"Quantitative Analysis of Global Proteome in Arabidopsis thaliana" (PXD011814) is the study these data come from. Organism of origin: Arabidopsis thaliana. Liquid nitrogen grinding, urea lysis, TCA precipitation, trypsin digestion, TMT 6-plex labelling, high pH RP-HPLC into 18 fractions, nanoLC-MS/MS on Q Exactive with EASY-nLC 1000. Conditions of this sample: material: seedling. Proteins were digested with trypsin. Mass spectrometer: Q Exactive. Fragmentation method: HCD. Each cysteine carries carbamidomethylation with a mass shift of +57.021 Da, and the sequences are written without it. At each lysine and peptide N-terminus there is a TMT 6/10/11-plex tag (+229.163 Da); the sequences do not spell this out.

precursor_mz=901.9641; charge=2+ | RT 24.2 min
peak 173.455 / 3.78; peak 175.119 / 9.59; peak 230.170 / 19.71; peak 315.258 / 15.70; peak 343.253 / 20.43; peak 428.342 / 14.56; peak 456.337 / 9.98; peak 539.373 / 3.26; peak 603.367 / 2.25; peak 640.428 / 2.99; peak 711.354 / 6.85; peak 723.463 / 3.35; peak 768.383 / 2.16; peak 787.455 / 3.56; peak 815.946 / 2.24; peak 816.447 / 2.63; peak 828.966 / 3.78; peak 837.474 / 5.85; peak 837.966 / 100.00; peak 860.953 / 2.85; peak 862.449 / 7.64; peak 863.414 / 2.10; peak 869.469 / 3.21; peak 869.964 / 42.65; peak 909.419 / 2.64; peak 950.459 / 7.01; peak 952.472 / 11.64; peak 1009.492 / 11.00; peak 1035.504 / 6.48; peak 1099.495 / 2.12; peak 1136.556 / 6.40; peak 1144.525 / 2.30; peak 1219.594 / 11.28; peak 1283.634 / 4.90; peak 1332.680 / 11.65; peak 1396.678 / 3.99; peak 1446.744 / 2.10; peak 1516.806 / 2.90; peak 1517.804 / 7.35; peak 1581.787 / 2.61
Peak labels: precursor-CH4SO++ 869.964, b1+ 343.253, whole tag 230.170, a1+ 315.258, a2+ 428.342, y8+ 952.472, b2+ 456.337, y1+ 175.119, y9-CH4SO+ 1035.504, y10-CH4SO+ 1136.556, y12-CH4SO+ 1396.678, b5-CH4SO+ 787.455, b3-CH4SO+ 539.373, b3+ 603.367, y6+ 768.383, y9+ 1099.495
ID: IIM(+15.99)TM(+15.99)PSYTSLER - almost certain
Modifications: oxidation on M3 and oxidation on M5 | Formula: C75[13C]4H132N17[15N]O25S2 | Calculated monoisotopic mass: 1801.9157 Da | Mass error: -1.1 ppm | Explained intensity: 45% | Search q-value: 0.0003 | Precursor neutral mass: 1801.914 Da | Residues whose order the peaks leave open: P6-S7, Y8-E12